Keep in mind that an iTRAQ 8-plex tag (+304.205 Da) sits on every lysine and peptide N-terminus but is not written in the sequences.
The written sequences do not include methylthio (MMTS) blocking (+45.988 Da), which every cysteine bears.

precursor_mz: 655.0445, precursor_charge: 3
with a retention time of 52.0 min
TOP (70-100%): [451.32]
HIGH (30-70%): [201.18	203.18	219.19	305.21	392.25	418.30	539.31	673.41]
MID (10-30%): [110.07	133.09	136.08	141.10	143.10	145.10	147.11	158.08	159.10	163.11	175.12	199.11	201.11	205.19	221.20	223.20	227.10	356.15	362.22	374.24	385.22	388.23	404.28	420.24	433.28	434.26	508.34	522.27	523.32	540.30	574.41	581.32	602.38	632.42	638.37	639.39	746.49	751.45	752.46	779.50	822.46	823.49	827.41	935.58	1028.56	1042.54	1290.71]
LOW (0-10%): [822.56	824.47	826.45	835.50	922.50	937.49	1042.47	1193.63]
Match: SPIAPEELALVHNLR (confidence 99%)
Modified residues: only the fixed ones
Calculated mass: 1962.1205 Da
Precursor mass error: -4.5 ppm
Explained intensity: 26%
Bond coverage: 8 of 14
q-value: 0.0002
Taxon: Homo sapiens
Observed mass: 1962.112 Da
Peak annotations: y1 at 175.12 | y4 at 539.31 | y5 at 638.37 | y6 at 751.45 | y8 at 935.58 | y11 at 1290.71 | b1 at 392.25 | b3 at 602.38 | b4 at 673.41 | b7 at 1028.56 | y3-NH3 at 385.22 | y4-NH3 at 522.27 | b5-H2O at 752.46 | imm H at 110.07 | cleaved tag at 305.21

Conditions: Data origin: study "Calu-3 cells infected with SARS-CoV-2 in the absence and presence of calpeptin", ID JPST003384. Source species: Homo sapiens. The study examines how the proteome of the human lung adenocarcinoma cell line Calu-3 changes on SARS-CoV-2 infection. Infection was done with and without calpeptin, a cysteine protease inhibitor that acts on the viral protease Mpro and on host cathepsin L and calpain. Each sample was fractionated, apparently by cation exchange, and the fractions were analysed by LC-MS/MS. Recorded for this sample: strain: Calu-3; material: cells. Digestion protease: trypsin. The instrument used was TripleTOF 5600.